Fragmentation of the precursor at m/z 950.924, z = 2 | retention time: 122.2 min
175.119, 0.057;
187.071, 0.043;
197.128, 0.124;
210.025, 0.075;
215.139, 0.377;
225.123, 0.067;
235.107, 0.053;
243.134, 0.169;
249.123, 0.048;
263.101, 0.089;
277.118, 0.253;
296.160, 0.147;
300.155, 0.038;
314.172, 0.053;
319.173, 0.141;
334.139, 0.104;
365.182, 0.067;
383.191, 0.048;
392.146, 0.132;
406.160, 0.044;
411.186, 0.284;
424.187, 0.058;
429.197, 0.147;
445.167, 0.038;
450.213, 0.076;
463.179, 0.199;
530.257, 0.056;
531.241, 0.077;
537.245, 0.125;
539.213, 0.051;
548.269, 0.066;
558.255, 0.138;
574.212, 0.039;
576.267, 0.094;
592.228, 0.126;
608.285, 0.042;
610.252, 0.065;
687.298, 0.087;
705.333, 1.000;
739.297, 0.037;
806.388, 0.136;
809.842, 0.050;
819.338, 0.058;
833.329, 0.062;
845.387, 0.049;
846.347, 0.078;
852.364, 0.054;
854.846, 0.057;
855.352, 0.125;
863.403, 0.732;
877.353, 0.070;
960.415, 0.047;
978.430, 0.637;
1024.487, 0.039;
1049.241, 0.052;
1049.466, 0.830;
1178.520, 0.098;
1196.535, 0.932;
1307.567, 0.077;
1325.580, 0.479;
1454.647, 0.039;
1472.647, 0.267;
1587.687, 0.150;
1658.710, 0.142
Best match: EIADFEFADGTPASMSGR
Posterior probability: 0.99
Mods: none; Formula: C81H121N21O30S; Explained intensity: 85%; Residues whose order the peaks leave open: E1-I2, S16-G17
Fragment annotation:
y7	705.333
y12	1196.535
y11	1049.466
y9	863.403
y10	978.430
y13	1325.580
a2	215.139
b4-H2O	411.186
y14	1472.647
internal FE	277.118
internal ADFE	463.179
b2	243.134
y15	1587.687
b3-H2O	296.160
b4	429.197
y16	1658.710
y3	319.173
b5-H2O	558.255
y8	806.388
internal DFE	392.146
y5	537.245
internal ADF	334.139
b5	576.267
internal DF	263.101
b6-H2O	687.298
y13-H2O	1307.567
y4	450.213
b2-H2O	225.123
a5	548.269
internal FEF	424.187
y1	175.119
b3	314.172
internal DF-CO	235.107
internal DFEF	539.213
y9-H2O	845.387
internal FE-CO	249.123
y10-H2O	960.415
internal AD	187.071
y6	608.285
y14-H2O	1454.647
internal IAD	300.155

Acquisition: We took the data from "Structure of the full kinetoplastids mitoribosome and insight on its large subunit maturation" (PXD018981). The study's record names Leishmania tarentolae and Trypanosoma cruzi cruzi. Proteins were digested with trypsin. Instrument of acquisition: Q Exactive.